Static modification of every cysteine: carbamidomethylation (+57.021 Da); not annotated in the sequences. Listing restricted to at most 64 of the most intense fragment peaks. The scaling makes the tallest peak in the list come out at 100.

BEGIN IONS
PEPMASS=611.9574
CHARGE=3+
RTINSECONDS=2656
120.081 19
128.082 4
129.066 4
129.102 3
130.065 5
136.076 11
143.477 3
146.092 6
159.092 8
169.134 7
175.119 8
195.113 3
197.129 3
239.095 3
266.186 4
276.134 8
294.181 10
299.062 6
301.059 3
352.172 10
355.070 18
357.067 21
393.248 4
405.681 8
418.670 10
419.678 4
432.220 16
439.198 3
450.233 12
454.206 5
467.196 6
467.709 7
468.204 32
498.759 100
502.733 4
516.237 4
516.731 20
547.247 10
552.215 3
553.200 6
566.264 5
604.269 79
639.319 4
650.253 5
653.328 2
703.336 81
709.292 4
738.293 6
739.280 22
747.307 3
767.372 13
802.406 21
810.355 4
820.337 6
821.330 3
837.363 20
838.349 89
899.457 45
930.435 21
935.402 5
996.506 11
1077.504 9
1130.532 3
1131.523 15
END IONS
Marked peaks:
y1 +R	175.119
y3 +QE	432.220
y4 +D	547.247
y5 +G	604.269
y6 +V	703.336
y6 2+	352.172
y7 +V	802.406
y8 +P	899.457
y8 2+	450.233
y9 +P	996.506
y9 2+	498.759
b5	553.200
b6 +W	739.280
b7 +V	838.349
b7 2+	419.678
b8 +P	935.402
b8 2+	468.204
b9 2+ +P	516.731
b10 +V	1131.523
b10 2+	566.264
b7-H2O	820.337
a7	810.355
internal VP-CO	169.134
internal PP	195.113
internal VP	197.129
internal VPP	294.181
internal VPPV	393.248
immonium W	159.092
Interpretation: N[Deamidated]DNAHWVPPVVGDQER
Certainty: favoured
Not ruled out: NDN[Deamidated]AHWVPPVVGDQER, outside chance
Positional isomers that this scan does not fully resolve.
Protein match: Condensin complex subunit dpy-26 (dpy-26, G5EGE9) | Observed mass: 1832.850 Da

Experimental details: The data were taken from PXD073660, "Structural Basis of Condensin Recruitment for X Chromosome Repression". This one is from Caenorhabditis elegans. Sample details: treatment: BS3 cross-linking; dose: 0.5 mM BS3; extract: in-gel trypsin digest of cross-linked bands. Digestion of the proteins employed trypsin. Spectrometer: Orbitrap Ascend.